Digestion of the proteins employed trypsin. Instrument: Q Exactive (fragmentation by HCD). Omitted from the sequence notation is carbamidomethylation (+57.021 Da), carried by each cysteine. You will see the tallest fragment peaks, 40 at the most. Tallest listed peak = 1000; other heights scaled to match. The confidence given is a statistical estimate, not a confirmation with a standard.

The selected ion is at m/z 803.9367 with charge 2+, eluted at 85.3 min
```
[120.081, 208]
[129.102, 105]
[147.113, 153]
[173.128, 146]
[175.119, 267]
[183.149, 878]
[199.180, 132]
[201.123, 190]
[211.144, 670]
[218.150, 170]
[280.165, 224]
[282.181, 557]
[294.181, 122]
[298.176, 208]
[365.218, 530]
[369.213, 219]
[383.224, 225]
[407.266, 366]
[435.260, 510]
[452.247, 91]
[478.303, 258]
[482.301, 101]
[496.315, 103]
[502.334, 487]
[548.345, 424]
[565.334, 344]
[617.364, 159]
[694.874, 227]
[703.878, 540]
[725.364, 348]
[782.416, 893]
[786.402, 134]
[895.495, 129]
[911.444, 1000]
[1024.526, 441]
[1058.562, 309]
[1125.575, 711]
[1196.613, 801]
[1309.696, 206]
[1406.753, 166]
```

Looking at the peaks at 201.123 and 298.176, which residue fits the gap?
Observed difference: 97.053. Matching residue: proline (P). Residue mass: 97.053.

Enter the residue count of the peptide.
Number of residues: 14.

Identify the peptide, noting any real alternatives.
ISPLATIWCSLFAK
How sure: high, 99%
Other candidates: none

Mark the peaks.
| m/z | ion |
|---|---|
| 120.081 | F immonium |
| 129.102 | y1-H2O |
| 147.113 | y1 |
| 173.128 | a2 |
| 183.149 | PL-CO internal |
| 201.123 | b2 |
| 211.144 | PL internal |
| 218.150 | y2 |
| 280.165 | b3-H2O |
| 282.181 | PLA internal |
| 298.176 | b3 |
| 365.218 | y3 |
| 369.213 | SPLA internal |
| 478.303 | y4 |
| 482.301 | b5 |
| 496.315 | PLATI internal |
| 565.334 | y5 |
| 694.874 | y12-H2O^2 |
| 703.878 | y12^2 |
| 725.364 | y6 |
| 911.444 | y7 |
| 1024.526 | y8 |
| 1125.575 | y9 |
| 1196.613 | y10 |
| 1309.696 | y11 |
| 1406.753 | y12 |

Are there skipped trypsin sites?
No missed sites.

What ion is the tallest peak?
The signal at m/z 911.444 corresponds to y7, namely the last 7 residues (WCSLFAK), charge 1+.